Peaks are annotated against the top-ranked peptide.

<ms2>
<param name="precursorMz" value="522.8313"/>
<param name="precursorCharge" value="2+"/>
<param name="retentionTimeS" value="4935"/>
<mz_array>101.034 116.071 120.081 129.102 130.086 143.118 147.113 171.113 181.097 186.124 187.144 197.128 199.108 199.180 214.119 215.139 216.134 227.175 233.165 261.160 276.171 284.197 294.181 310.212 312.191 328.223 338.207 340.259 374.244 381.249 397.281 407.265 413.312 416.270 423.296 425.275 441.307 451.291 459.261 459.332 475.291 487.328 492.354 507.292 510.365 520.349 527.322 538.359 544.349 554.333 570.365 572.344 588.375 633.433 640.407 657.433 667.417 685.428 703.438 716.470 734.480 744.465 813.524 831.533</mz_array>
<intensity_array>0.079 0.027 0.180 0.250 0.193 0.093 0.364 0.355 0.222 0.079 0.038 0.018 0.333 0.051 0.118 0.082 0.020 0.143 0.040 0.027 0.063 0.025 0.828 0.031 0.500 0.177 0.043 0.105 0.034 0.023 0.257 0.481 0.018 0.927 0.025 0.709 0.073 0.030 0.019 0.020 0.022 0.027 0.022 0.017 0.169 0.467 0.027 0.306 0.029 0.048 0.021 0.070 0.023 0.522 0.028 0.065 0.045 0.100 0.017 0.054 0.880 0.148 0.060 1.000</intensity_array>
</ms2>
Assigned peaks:
- y(1) +K, 147.11
- y(2) +F, 294.18
- y(3) +L, 407.27
- y(4) +L, 520.35
- y(5) +L, 633.43
- y(6) +T, 734.48
- y(7) +P, 831.53
- y(7)++, 416.27
- b(1) +[Carbamyl]-G, 101.03
- b(2) +I, 214.12
- y(1)-H2O, 129.10
- y(1)-NH3, 130.09
- y(2)-H2O, 276.17
- y(6)-H2O, 716.47
- y(7)-H2O, 813.52
- b(5)-H2O, 507.29
- a(2), 186.12
- int. PT-CO, 171.11
- int. PT-H2O, 181.10
- int. TL-CO, 187.14
- int. TL-H2O, 197.13
- int. PT, 199.11
- int. LL-CO, 199.18
- int. TL, 215.14
- int. LL, 227.18
- int. LF-CO, 233.17
- int. LF, 261.16
- int. TLL-H2O, 310.21
- int. IPT, 312.19
- int. TLL, 328.22
- int. LLL, 340.26
- int. LLF, 374.24
- int. IPTL, 425.28
- int. TLLL, 441.31
- int. LLLF, 487.33
- int. PTLLL, 538.36
- int. PTLLLF, 685.43
- imm(F), 120.08
Assignment: [Carbamyl]-GIPTLLLFK [85%]
PTMs: carbamylation on the N-terminus; Molecular formula: C51H85N11O12; Precursor error: +9.7 ppm; Share of listed intensity explained: 88%; Backbone bonds with an ion: 8 of 8; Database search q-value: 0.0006; Observed mass: 1043.648 Da; Order taken from the database: none

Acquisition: Digestion: trypsin. Frag. method: HCD.